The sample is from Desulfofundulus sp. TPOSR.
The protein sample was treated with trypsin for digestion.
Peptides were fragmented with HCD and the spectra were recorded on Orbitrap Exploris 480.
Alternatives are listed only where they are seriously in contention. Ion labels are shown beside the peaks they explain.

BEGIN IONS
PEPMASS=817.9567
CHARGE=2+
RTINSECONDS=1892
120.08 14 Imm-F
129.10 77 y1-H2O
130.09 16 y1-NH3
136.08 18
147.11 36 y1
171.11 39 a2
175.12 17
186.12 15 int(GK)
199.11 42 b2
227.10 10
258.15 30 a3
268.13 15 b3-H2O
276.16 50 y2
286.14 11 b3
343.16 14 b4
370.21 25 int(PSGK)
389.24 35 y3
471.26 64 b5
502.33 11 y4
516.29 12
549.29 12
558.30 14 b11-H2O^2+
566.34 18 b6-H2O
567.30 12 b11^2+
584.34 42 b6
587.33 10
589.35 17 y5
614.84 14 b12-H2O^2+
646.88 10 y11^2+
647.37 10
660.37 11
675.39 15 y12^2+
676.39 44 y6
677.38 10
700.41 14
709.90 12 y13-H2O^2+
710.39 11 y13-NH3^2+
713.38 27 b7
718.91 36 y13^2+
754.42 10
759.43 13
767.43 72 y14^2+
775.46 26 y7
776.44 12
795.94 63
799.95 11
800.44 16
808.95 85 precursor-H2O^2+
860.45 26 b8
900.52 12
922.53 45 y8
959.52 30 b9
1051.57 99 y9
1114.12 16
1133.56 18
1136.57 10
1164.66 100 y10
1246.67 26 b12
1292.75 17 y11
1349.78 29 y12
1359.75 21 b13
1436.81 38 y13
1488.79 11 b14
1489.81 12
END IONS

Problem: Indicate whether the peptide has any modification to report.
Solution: Negative.

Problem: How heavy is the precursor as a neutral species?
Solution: Neutral mass = 2 × (m/z − 1.00728) = 1633.899 Da.

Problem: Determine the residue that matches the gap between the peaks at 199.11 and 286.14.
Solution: Gap of 87.03 observed, consistent with residue mass 87.03 for serine (S).

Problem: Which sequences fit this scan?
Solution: TPSGKIEFVSSLLEK, 0.99

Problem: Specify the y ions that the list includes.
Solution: y1, y2, y3, y4, y5, y6, y7, y8, y9, y10, y11, y12, y13 and y14.

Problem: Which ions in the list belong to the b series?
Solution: b2, b3, b4, b5, b6, b7, b8, b9, b11, b12, b13 and b14.

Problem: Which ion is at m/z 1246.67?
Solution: The peak at m/z 1246.67 is the ion b12, which here means the first 12 residues (TPSGKIEFVSSL), charge 1+.